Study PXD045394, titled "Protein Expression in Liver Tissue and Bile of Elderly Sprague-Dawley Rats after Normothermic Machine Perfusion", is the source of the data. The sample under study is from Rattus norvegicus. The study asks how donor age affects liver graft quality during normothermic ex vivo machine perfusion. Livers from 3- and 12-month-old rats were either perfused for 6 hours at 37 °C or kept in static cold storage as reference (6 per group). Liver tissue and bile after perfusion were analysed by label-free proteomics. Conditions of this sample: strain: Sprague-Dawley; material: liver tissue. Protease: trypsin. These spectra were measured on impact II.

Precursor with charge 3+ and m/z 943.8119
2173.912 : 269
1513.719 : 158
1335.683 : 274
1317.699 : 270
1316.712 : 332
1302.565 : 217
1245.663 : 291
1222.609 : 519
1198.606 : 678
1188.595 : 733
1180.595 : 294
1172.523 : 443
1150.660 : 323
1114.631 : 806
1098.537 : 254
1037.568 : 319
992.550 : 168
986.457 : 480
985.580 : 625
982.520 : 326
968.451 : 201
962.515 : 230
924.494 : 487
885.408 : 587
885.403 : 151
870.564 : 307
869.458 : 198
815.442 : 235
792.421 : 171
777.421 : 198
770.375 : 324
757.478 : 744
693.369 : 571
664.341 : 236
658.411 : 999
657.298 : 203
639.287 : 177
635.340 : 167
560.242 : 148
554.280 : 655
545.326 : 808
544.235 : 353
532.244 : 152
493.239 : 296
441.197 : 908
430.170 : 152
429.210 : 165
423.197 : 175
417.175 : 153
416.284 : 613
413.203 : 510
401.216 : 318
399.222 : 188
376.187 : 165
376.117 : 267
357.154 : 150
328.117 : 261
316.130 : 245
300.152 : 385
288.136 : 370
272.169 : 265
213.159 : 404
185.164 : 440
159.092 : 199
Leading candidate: VIPSHTSFLDTWEAMEDLVIEGLVK
Reliability: 99%
Molecular formula: C129H201N29O40S
Mass error: -5.9 ppm
Explained intensity: 44%
Bond coverage: 14 of 24
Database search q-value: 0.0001
Observed mass: 2828.414 Da
Residues whose order the peaks leave open: V1-I2, P3-T6, S7-F8, D10-T11, W12-E13, G22-K25
Annotation: y4 = 416.28, y5 +E = 545.33, y6 +I = 658.41, y7 +V = 757.48, y8 +L = 870.56, y9 +D = 985.58, y10 +E = 1114.63, y11 +M = 1245.66, y12 +A = 1316.71, b2 +VI = 213.16, b6 = 635.34, b8 +SF = 869.46, b9 +L = 982.52, b11 +DT = 1198.61, b13 +WE = 1513.72, b11-18 = 1180.60, a2 = 185.16, int(IEG) = 300.15, int(MED) = 376.12, int(FLD) = 376.19, int(VIEG) = 399.22, int(TWE) = 417.18, int(PSHT) = 423.20, int(PSHTSF) = 657.30, Imm-W = 159.09